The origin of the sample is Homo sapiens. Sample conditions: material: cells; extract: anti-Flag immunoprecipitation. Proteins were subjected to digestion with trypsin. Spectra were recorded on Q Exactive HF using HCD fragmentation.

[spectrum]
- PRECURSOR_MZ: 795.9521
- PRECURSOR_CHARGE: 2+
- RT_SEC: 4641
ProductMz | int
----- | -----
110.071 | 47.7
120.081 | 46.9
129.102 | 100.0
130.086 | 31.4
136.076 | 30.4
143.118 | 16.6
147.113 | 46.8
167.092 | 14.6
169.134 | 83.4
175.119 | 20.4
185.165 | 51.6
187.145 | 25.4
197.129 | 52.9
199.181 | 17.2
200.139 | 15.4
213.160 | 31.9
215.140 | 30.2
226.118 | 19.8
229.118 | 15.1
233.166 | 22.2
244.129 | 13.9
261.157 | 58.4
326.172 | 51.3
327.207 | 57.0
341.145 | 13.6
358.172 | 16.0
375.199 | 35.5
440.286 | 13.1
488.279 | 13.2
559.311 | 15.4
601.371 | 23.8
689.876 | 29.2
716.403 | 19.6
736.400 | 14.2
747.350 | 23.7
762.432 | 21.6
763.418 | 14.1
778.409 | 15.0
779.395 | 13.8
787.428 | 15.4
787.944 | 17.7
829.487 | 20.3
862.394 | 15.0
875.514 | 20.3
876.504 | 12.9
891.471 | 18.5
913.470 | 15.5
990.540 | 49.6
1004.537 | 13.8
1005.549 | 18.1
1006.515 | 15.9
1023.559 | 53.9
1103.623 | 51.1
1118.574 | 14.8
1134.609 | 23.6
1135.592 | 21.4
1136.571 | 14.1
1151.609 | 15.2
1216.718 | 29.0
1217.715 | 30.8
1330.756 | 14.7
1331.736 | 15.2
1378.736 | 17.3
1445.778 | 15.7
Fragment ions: 147.113 = y1 +K, 261.157 = y2 +N, 375.199 = y3 +N, 488.279 = y4 +L, 601.371 = y5 +L, 716.403 = y6 +D, 829.487 = y7 +L, 1023.559 = y8 +H(cam), 1151.609 = y9 +Q, 1378.736 = y11 +NL, 689.876 = y11^2, 213.160 = b2 +LV, 327.207 = b3 +N, 440.286 = b4 +L, 762.432 = b6 +QH(cam), 875.514 = b7 +L, 990.540 = b8 +D, 1103.623 = b9 +L, 1216.718 = b10 +L, 1330.756 = b11 +N, 129.102 = y1-H2O, 130.086 = y1-NH3, 244.129 = y2-NH3, 358.172 = y3-NH3, 1005.549 = y8-H2O, 1006.515 = y8-NH3, 1134.609 = y9-NH3, 185.165 = a2, 787.428 = precursor-NH3^2, 229.118 = internal-LD, 110.071 = imm. H, 1217.715 = b10 iso1
Proposed peptides: {"LVNLQH(cam)LDLLNNK": "90%"}
Monoisotopic mass: 1589.8889 Da
Precursor error: +0.4 ppm
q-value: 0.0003
From protein: Leucine-rich repeat-containing protein 59 (LRRC59, Q96AG4)
Residues: 84-96